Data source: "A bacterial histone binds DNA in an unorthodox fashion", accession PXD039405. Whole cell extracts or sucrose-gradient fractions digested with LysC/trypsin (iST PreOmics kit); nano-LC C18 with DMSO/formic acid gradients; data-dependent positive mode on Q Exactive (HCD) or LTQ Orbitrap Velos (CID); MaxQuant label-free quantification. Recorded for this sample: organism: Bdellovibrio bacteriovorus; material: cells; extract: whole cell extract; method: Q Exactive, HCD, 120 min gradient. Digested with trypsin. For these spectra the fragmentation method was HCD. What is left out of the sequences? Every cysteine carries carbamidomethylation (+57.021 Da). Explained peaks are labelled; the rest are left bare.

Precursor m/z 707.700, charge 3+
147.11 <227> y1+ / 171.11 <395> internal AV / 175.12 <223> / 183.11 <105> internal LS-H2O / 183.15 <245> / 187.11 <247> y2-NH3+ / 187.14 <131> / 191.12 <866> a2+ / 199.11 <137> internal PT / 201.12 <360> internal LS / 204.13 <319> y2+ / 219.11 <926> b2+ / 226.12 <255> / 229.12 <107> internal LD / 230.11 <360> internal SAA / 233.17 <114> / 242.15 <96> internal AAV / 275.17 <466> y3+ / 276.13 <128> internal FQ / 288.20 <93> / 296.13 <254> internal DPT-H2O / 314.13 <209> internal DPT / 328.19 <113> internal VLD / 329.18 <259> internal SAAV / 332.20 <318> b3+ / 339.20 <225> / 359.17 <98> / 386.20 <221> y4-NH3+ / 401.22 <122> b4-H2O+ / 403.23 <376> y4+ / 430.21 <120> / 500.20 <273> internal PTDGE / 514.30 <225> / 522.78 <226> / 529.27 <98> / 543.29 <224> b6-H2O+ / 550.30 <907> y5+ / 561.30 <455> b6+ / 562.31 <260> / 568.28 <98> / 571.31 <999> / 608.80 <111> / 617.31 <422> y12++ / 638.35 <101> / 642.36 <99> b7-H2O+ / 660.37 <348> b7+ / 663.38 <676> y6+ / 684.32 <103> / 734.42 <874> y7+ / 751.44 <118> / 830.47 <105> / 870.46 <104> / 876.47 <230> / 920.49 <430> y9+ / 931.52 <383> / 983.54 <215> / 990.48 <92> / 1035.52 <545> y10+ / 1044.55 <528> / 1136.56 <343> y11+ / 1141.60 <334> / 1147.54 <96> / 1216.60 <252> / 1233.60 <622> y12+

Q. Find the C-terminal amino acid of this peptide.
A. The residue is lysine (K).

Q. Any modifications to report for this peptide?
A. No, none.

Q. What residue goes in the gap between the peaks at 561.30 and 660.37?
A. A difference of 99.07 is observed; it matches valine (V), residue mass 99.07.

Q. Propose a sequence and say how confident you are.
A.
#1 AFLSAAVLDPTDGEALFQAGK (99%)

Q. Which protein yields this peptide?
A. Uncharacterized protein (B9G79_17870, A0A1Z3NCW0, Bdellovibrio bacteriovorus), residues 785 to 805 (not unique: other genes encoding it, 2).

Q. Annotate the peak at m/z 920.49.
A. m/z 920.49 is assigned as y9+, that is, the last 9 residues (GEALFQAGK), charge 1+.